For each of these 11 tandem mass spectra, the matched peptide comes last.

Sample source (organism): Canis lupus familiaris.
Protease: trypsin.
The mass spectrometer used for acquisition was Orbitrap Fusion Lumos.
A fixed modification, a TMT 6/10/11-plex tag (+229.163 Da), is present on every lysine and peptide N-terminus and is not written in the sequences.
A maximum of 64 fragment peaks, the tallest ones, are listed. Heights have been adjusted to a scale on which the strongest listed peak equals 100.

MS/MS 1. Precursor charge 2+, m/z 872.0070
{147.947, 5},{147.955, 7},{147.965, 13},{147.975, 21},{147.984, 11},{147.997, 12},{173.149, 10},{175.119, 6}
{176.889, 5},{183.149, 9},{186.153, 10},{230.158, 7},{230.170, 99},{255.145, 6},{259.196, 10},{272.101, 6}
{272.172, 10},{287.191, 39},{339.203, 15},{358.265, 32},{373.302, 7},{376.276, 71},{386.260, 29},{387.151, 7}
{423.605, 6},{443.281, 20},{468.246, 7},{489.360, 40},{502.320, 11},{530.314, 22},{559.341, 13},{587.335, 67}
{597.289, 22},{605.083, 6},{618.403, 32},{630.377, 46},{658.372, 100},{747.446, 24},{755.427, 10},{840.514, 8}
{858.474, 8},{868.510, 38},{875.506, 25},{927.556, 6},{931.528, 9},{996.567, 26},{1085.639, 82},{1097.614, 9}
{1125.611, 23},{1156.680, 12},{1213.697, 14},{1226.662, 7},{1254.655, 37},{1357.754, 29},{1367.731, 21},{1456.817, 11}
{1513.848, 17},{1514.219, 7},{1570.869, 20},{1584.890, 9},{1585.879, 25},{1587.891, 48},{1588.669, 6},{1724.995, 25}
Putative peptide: GVGSGAPLQEELK, near certain, 99%
Calculated mass: 1741.9980 Da | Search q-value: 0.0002 | Neutral mass: 1741.999 Da
Peaks accounted for:
* 230.170 = cleaved tag
* 259.196 = a1
* 287.191 = b1
* 339.203 = internal PLQ
* 358.265 = a2
* 376.276 = y1
* 386.260 = b2
* 387.151 = internal QEE
* 443.281 = b3
* 468.246 = internal PLQE
* 489.360 = y2
* 502.320 = a4
* 530.314 = b4
* 559.341 = a5
* 587.335 = b5
* 597.289 = internal PLQEE
* 618.403 = y3
* 630.377 = a6
* 658.372 = b6
* 747.446 = y4
* 755.427 = b7
* 840.514 = a8
* 858.474 = y5-NH3
* 868.510 = b8
* 875.506 = y5
* 996.567 = b9
* 1085.639 = y7
* 1097.614 = a10
* 1125.611 = b10
* 1156.680 = y8
* 1213.697 = y9
* 1226.662 = a11
* 1254.655 = b11
* 1357.754 = y11
* 1367.731 = b12
* 1456.817 = y12

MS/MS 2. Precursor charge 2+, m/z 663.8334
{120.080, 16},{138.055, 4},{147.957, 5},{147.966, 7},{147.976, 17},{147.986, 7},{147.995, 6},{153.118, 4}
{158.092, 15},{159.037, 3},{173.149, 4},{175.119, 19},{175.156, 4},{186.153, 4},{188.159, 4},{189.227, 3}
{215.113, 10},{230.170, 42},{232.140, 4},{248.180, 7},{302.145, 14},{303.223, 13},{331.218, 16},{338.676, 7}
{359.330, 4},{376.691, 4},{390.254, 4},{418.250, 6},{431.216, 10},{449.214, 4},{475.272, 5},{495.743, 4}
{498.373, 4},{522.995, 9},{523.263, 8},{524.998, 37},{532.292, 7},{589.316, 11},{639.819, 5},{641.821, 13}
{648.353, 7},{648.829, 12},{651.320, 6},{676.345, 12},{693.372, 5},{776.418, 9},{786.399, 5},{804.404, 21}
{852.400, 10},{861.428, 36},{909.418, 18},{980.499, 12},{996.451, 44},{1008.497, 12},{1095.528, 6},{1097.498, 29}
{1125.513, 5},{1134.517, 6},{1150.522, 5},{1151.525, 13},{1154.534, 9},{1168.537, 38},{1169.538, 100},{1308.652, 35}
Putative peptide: TSGGGSQGFSGR, near certain, 99%
Calculated mass: 1325.6527 Da | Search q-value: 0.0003 | Neutral mass: 1325.652 Da
Peaks accounted for:
* 120.080 = imm F
* 158.092 = y1-NH3
* 175.119 = y1
* 215.113 = y2-NH3
* 230.170 = cleaved tag
* 232.140 = y2
* 302.145 = y3-NH3
* 303.223 = a1
* 331.218 = b1
* 390.254 = a2
* 418.250 = b2
* 449.214 = y4-NH3
* 475.272 = b3
* 523.263 = y5
* 532.292 = b4
* 589.316 = b5
* 648.353 = a6
* 651.320 = y6
* 676.345 = b6
* 786.399 = b7-H2O
* 804.404 = b7
* 852.400 = y9
* 861.428 = b8
* 909.418 = y10
* 980.499 = a9
* 996.451 = y11
* 1008.497 = b9
* 1095.528 = b10

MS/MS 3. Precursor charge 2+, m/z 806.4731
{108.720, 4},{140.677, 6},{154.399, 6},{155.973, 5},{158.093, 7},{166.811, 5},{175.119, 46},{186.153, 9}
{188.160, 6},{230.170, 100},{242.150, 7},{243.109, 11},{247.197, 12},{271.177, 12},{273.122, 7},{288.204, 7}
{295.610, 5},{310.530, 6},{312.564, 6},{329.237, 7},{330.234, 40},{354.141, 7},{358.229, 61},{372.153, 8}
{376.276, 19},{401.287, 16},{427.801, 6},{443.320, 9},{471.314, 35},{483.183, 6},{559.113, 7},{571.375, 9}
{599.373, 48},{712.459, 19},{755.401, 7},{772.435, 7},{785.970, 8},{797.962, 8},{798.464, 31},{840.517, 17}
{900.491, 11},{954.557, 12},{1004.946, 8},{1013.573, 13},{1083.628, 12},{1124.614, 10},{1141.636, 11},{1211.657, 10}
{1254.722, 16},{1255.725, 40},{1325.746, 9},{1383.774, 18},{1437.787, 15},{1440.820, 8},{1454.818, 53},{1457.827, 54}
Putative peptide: QLQLQNQELLR, near certain, 99%
Calculated mass: 1610.9307 Da | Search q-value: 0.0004 | Neutral mass: 1610.932 Da
Peaks accounted for:
* 158.093 = y1-NH3
* 175.119 = y1
* 230.170 = cleaved tag
* 242.150 = internal LQ
* 243.109 = internal QN
* 271.177 = y2-NH3
* 288.204 = y2
* 330.234 = a1
* 354.141 = internal NQE-H2O
* 358.229 = b1
* 372.153 = internal NQE
* 401.287 = y3
* 443.320 = a2
* 471.314 = b2
* 571.375 = a3
* 599.373 = b3
* 712.459 = b4
* 755.401 = y6-NH3
* 772.435 = y6
* 797.962 = p-NH3(2+)
* 840.517 = b5
* 900.491 = y7
* 954.557 = b6
* 1013.573 = y8
* 1124.614 = y9-NH3
* 1141.636 = y9
* 1211.657 = b8
* 1254.722 = y10

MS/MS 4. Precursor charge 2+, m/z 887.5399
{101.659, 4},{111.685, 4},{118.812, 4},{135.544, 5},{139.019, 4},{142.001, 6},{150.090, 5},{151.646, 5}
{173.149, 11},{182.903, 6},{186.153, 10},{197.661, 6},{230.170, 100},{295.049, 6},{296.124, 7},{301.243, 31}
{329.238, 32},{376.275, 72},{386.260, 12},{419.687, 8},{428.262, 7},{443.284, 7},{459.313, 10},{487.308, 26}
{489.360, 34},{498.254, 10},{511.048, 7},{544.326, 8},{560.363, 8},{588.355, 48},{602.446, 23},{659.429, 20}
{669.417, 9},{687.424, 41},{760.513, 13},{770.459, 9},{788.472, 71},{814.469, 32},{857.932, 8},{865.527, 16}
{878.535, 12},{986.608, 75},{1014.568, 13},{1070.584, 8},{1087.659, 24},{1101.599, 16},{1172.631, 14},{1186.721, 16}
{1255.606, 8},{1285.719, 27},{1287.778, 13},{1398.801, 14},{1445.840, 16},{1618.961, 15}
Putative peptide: VGTTVTPESALIK, near certain, 99%
Calculated mass: 1773.0653 Da | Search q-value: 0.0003 | Neutral mass: 1773.065 Da
Peaks accounted for:
* 230.170 = cleaved tag
* 301.243 = a1
* 329.238 = b1
* 376.275 = y1
* 386.260 = b2
* 459.313 = a3
* 487.308 = b3
* 489.360 = y2
* 498.254 = internal PESAL
* 544.326 = y8(2+)
* 560.363 = a4
* 588.355 = b4
* 602.446 = y3
* 659.429 = a5
* 669.417 = b5-H2O
* 687.424 = b5
* 760.513 = y5
* 770.459 = b6-H2O
* 788.472 = b6
* 878.535 = p-H2O(2+)
* 986.608 = y7
* 1014.568 = b8
* 1087.659 = y8
* 1101.599 = b9
* 1172.631 = b10
* 1186.721 = y9
* 1285.719 = b11
* 1287.778 = y10
* 1398.801 = b12
* 1445.840 = y12

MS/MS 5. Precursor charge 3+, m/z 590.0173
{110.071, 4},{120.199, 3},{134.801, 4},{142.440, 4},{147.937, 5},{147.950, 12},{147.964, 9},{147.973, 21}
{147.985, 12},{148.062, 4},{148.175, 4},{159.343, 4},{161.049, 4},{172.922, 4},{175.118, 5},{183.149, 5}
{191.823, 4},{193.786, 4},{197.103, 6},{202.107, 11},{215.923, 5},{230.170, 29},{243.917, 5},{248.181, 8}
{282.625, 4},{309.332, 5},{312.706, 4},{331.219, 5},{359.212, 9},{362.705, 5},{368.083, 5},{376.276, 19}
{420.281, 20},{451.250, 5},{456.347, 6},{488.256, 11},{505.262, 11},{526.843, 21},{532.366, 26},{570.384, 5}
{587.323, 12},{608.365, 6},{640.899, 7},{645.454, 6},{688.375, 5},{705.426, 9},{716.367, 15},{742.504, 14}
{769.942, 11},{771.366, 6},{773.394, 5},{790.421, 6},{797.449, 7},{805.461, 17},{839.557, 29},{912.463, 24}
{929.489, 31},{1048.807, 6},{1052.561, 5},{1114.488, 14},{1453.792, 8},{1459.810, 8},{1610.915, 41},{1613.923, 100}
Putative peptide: EEVEGRPPIGVK, near certain, 99%
Calculated mass: 1767.0296 Da | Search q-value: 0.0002 | Neutral mass: 1767.030 Da
Peaks accounted for:
* 230.170 = cleaved tag
* 331.219 = a1
* 359.212 = b1
* 376.276 = y1
* 420.281 = y6(2+)
* 488.256 = b2
* 505.262 = b7-NH3(2+)
* 526.843 = y8(2+)
* 532.366 = y3
* 587.323 = b3
* 640.899 = y10(2+)
* 645.454 = y4
* 688.375 = b11-NH3(2+)
* 705.426 = y11(2+)
* 716.367 = b4
* 742.504 = y5
* 773.394 = b5
* 839.557 = y6
* 912.463 = b6-NH3
* 929.489 = b6

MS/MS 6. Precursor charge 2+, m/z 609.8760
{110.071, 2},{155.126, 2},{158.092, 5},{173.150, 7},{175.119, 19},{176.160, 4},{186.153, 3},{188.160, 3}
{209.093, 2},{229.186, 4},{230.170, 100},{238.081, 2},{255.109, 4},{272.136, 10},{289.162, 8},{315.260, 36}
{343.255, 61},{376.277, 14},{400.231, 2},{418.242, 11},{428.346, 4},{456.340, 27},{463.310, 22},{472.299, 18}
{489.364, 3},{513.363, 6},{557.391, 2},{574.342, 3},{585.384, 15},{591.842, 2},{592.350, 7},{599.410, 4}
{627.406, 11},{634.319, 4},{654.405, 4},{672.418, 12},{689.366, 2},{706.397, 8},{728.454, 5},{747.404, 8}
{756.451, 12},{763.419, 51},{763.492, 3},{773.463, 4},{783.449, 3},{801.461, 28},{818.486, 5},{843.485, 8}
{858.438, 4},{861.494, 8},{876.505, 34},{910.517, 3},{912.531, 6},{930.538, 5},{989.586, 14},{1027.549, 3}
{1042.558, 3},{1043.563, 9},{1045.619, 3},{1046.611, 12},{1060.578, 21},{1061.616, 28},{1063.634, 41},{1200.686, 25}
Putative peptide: LIGNESK, near certain, 99%
Calculated mass: 1217.7385 Da | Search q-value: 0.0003 | Neutral mass: 1217.737 Da
Peaks accounted for:
* 230.170 = cleaved tag
* 315.260 = a1
* 343.255 = b1
* 376.277 = y1
* 428.346 = a2
* 456.340 = b2
* 463.310 = y2
* 513.363 = b3
* 574.342 = y3-H2O
* 592.350 = y3
* 599.410 = a4
* 627.406 = b4
* 689.366 = y4-NH3
* 706.397 = y4
* 728.454 = a5
* 756.451 = b5
* 763.419 = y5
* 843.485 = b6
* 876.505 = y6

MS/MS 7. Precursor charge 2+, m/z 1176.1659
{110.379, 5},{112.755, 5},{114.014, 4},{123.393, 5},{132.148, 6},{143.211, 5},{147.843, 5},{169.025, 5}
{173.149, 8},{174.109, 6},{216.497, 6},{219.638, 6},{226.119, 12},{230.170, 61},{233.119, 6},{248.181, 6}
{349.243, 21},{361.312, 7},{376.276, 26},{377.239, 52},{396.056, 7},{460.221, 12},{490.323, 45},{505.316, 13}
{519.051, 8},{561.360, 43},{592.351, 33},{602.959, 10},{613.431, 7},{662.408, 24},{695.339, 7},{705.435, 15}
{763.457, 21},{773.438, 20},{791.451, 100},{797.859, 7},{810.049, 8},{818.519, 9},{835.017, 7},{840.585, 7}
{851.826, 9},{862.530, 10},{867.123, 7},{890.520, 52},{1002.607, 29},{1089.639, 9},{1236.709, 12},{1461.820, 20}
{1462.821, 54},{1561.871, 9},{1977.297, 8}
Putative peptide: FLATEVPQFSPSLISEK, near certain, 99%
Calculated mass: 2350.3190 Da | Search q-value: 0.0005 | Neutral mass: 2350.317 Da
Peaks accounted for:
* 226.119 = internal PQ
* 230.170 = cleaved tag
* 349.243 = a1
* 376.276 = y1
* 377.239 = b1
* 460.221 = internal PQFS
* 490.323 = b2
* 505.316 = y2
* 561.360 = b3
* 592.351 = y3
* 662.408 = b4
* 705.435 = y4
* 763.457 = a5
* 773.438 = b5-H2O
* 791.451 = b5
* 818.519 = y5
* 862.530 = a6
* 890.520 = b6
* 1002.607 = y7
* 1089.639 = y8
* 1236.709 = y9
* 1461.820 = y11

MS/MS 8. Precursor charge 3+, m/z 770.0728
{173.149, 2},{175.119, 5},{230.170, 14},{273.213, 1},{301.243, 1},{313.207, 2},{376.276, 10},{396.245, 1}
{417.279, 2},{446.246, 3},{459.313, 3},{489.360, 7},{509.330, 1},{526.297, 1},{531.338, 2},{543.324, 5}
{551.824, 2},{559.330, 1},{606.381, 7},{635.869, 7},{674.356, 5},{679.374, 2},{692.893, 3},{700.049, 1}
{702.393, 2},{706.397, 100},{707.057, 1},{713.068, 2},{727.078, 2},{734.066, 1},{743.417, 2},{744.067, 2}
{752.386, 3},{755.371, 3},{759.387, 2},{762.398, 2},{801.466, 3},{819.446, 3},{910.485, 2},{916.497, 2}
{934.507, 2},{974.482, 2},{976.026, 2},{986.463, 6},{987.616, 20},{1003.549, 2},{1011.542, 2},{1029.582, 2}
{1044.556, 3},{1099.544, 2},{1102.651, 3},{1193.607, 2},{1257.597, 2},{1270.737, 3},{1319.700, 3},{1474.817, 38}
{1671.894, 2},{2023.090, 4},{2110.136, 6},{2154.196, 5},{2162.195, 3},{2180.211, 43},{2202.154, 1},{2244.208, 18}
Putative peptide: M[Oxidation]M[Oxidation]LGETNPADSKPGTIR, very likely, 90%
Calculated mass: 2307.1968 Da | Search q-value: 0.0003 | Neutral mass: 2307.197 Da
Peaks accounted for:
* 175.119 = y1
* 230.170 = cleaved tag
* 526.297 = y5-NH3
* 543.324 = y5
* 551.824 = y8(2+)
* 635.869 = y10(2+)
* 692.893 = y11(2+)
* 743.417 = y12(2+)
* 759.387 = b5-CH4SO
* 974.482 = b7-CH4SO
* 987.616 = y7
* 1102.651 = y8
* 1257.597 = b10-CH4SO
* 1270.737 = y10
* 1671.894 = y14

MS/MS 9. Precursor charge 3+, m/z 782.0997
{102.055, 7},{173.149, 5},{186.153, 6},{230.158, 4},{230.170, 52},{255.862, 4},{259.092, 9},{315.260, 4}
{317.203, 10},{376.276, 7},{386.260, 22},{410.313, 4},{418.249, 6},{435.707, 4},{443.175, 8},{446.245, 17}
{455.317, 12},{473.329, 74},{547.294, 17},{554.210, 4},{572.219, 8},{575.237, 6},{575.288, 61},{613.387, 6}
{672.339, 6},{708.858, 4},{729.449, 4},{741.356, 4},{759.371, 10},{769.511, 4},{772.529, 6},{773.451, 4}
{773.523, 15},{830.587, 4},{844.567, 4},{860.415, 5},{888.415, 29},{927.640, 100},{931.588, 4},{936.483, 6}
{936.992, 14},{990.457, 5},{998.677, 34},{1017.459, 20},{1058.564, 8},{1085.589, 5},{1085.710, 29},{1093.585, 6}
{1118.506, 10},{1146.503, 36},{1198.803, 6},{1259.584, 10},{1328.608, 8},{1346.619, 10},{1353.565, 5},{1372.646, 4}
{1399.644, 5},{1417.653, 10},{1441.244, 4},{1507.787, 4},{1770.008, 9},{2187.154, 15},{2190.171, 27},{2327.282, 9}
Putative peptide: SEEPSEEEISAPKPK, near certain, 99%
Calculated mass: 2343.2778 Da | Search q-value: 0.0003 | Neutral mass: 2343.277 Da
Peaks accounted for:
* 102.055 = imm E
* 230.170 = cleaved tag
* 259.092 = internal EE
* 317.203 = b1
* 376.276 = y1
* 418.249 = a2
* 443.175 = internal EEPS
* 446.245 = b2
* 455.317 = y2-H2O
* 473.329 = y2
* 547.294 = a3
* 572.219 = internal PSEEE
* 575.288 = b3
* 613.387 = internal SAPK
* 672.339 = b4
* 741.356 = b5-H2O
* 759.371 = b5
* 830.587 = y3
* 860.415 = a6
* 888.415 = b6
* 927.640 = y4
* 936.483 = b13(2+)
* 998.677 = y5
* 1017.459 = b7
* 1085.710 = y6
* 1118.506 = a8
* 1146.503 = b8
* 1198.803 = y7
* 1259.584 = b9
* 1328.608 = b10-H2O
* 1346.619 = b10
* 1399.644 = b11-H2O
* 1417.653 = b11
* 1770.008 = y12

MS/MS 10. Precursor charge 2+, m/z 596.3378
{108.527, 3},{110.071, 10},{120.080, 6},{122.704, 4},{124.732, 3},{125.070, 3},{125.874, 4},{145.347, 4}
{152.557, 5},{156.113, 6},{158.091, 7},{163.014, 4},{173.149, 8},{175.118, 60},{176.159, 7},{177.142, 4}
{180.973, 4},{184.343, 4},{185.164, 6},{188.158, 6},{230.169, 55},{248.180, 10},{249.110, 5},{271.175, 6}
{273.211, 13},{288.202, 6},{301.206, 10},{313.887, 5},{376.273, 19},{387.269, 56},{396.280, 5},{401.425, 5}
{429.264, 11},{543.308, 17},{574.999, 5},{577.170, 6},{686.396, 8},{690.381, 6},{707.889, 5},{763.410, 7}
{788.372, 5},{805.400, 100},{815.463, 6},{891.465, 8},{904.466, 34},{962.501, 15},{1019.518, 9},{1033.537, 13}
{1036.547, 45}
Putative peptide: AQNFDVIR, near certain, 99%
Calculated mass: 1190.6611 Da | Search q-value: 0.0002 | Neutral mass: 1190.661 Da
Peaks accounted for:
* 120.080 = imm F
* 158.091 = y1-NH3
* 175.118 = y1
* 230.169 = cleaved tag
* 271.175 = y2-NH3
* 273.211 = a1
* 288.202 = y2
* 301.206 = b1
* 387.269 = y3
* 429.264 = b2
* 543.308 = b3
* 690.381 = b4
* 763.410 = y6
* 788.372 = b5-NH3
* 805.400 = b5
* 891.465 = y7
* 904.466 = b6

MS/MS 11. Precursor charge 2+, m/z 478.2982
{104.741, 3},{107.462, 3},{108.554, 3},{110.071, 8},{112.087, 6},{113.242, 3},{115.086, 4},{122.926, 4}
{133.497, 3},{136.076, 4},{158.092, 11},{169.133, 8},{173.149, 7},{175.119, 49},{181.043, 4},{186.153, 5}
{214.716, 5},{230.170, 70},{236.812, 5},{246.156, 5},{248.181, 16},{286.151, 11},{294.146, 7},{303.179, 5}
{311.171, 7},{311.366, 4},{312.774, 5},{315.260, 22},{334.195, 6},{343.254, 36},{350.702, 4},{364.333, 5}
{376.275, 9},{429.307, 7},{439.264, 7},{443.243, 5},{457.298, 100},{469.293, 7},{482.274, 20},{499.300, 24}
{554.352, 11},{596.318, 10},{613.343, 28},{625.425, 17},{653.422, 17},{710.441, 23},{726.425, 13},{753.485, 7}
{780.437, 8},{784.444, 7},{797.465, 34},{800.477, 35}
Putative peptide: LNPVGAR, near certain, 99%
Calculated mass: 954.5814 Da | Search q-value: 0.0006 | Neutral mass: 954.582 Da
Peaks accounted for:
* 112.087 = imm R-NH3
* 158.092 = y1-NH3
* 175.119 = y1
* 230.170 = cleaved tag
* 246.156 = y2
* 286.151 = y3-NH3
* 303.179 = y3
* 311.171 = internal NPV
* 315.260 = a1
* 343.254 = b1
* 429.307 = a2
* 457.298 = b2
* 469.293 = p-H2O(2+)
* 482.274 = y5-NH3
* 499.300 = y5
* 554.352 = b3
* 596.318 = y6-NH3
* 613.343 = y6
* 625.425 = a4
* 653.422 = b4
* 710.441 = b5